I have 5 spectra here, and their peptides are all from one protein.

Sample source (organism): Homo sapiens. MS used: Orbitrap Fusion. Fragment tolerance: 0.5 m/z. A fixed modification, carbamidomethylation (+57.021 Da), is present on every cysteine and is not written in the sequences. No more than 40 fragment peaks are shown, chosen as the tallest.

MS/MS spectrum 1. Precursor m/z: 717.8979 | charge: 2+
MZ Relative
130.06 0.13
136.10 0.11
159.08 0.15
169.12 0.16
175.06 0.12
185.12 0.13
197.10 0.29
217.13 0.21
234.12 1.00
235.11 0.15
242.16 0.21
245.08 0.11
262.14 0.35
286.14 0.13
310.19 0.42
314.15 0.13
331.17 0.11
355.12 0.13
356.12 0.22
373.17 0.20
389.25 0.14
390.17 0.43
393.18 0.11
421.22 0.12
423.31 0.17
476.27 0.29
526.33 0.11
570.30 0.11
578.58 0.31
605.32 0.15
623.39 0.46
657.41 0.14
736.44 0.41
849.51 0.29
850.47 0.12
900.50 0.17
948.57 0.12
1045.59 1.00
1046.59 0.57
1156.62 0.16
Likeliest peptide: NFQPVIIFSFSK[+8.0142]
Chance of being right: 99%
Assignments: 242.16 -> y2, 389.25 -> y3, 476.27 -> y4, 623.39 -> y5, 736.44 -> y6, 849.51 -> y7, 948.57 -> y8, 1045.59 -> y9, 262.14 -> b2, 390.17 -> b3, 605.32 -> y5-H2O, 1156.62 -> y10-NH3, 578.58 -> y10-H2O(2+), 245.08 -> b2-NH3, 373.17 -> b3-NH3, 234.12 -> a2, 850.47 -> y7 M+1

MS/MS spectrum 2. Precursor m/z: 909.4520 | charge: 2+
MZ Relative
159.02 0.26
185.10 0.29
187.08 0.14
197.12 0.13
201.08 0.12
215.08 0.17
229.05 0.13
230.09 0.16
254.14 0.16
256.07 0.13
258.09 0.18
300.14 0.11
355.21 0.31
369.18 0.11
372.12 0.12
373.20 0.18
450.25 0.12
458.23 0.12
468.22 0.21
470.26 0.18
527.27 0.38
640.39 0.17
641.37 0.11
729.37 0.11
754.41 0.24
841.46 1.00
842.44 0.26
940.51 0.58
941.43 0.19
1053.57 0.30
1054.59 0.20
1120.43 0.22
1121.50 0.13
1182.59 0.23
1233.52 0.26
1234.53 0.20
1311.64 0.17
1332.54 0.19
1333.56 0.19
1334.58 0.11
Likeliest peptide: EVAWVIFDEIHYMR[+10.0083]
Chance of being right: 99%
Assignments: 185.10 -> y1, 729.37 -> y5, 1120.43 -> y8, 1233.52 -> y9, 1332.54 -> y10, 229.05 -> b2, 300.14 -> b3, 841.46 -> y6-NH3, 468.22 -> b4-H2O, 201.08 -> a2, 458.23 -> a4, 1311.64 -> a11, 159.02 -> imm W, 842.44 -> y6-NH3 M+1, 1121.50 -> y8 M+1, 1234.53 -> y9 M+1, 1333.56 -> y10 M+1

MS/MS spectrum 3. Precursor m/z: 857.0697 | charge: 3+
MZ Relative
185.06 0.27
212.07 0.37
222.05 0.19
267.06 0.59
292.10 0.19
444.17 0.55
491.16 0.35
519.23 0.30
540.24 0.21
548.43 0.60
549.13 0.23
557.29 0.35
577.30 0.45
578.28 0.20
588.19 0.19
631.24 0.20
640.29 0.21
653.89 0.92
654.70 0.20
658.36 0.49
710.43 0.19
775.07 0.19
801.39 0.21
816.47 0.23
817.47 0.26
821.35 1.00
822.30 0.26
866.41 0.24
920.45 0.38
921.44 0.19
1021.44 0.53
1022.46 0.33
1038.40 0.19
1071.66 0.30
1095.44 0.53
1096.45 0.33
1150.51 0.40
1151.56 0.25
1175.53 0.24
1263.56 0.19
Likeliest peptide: MYSHPLHNDPNLETVYTLCEK[+8.0142]
Chance of being right: 99%
Assignments: 444.17 -> y3, 557.29 -> y4, 658.36 -> y5, 821.35 -> y6, 920.45 -> y7, 1021.44 -> y8, 1150.51 -> y9, 1263.56 -> y10, 519.23 -> b4, 866.41 -> b7, 1095.44 -> b9, 548.43 -> b9(2+), 653.89 -> b11(2+), 710.43 -> b12(2+), 775.07 -> b13(2+), 540.24 -> y4-NH3, 640.29 -> y5-H2O, 1175.53 -> b10-NH3, 816.47 -> b14-H2O(2+), 267.06 -> a2, 491.16 -> b8(2+) or a4, 822.30 -> y6 M+1, 921.44 -> y7 M+1, 1022.46 -> y8 M+1, 1096.45 -> b9 M+1, 1151.56 -> y9 M+1

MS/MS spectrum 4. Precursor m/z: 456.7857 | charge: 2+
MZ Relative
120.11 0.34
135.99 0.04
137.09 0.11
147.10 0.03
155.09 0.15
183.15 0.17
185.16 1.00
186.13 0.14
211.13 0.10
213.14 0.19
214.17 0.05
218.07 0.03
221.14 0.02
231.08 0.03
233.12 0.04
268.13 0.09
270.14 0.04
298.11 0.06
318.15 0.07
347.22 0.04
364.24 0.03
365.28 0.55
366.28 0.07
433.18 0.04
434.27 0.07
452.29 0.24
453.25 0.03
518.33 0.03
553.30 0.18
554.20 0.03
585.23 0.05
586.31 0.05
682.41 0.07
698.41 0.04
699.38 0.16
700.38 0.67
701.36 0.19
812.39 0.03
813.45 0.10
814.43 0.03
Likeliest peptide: VIFTSPIK[+8.0142]
Chance of being right: 99%
Assignments: 155.09 -> y1, 268.13 -> y2, 365.28 -> y3, 452.29 -> y4, 553.30 -> y5, 700.38 -> y6, 813.45 -> y7, 213.14 -> b2, 137.09 -> y1-H2O, 347.22 -> y3-H2O, 434.27 -> y4-H2O, 682.41 -> y6-H2O, 185.16 -> a2, 120.11 -> imm F, 366.28 -> y3 M+1, 453.25 -> y4 M+1, 554.20 -> y5 M+1, 701.36 -> y6 M+1, 814.43 -> y7 M+1

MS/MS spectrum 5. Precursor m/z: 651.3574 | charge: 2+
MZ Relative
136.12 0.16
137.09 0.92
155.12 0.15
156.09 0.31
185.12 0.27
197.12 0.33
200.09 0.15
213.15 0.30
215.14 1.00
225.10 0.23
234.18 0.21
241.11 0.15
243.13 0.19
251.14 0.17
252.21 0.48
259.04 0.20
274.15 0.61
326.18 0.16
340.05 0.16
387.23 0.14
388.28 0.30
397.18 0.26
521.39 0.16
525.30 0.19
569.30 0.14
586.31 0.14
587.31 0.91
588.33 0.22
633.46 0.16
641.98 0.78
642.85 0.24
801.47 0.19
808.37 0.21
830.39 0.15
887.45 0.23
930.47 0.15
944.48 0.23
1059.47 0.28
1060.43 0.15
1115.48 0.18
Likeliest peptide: EIEEYIHK[+8.0142]PK[+8.0142]
Chance of being right: 99%
Assignments: 155.12 -> y1, 252.21 -> y2, 388.28 -> y3, 525.30 -> y4, 801.47 -> y6, 930.47 -> y7, 1059.47 -> y8, 587.31 -> y9(2+), 243.13 -> b2, 137.09 -> y1-H2O, 234.18 -> y2-H2O, 521.39 -> y8-H2O(2+), 225.10 -> b2-H2O, 215.14 -> a2, 641.98 -> prec-H2O(2+), 136.12 -> imm Y, 1060.43 -> y8 M+1

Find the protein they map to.
Exosome RNA helicase MTR4 (MTREX, P42285).

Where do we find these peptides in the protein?
VIFTSPIK (185-192), EVAWVIFDEIHYMR (245-258), NFQPVIIFSFSK (385-396), EIEEYIHKPK (639-648), MYSHPLHNDPNLETVYTLCEK (804-824).

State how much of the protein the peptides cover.
Of the 1042 residues in the protein, the peptides cover 65, or 6%.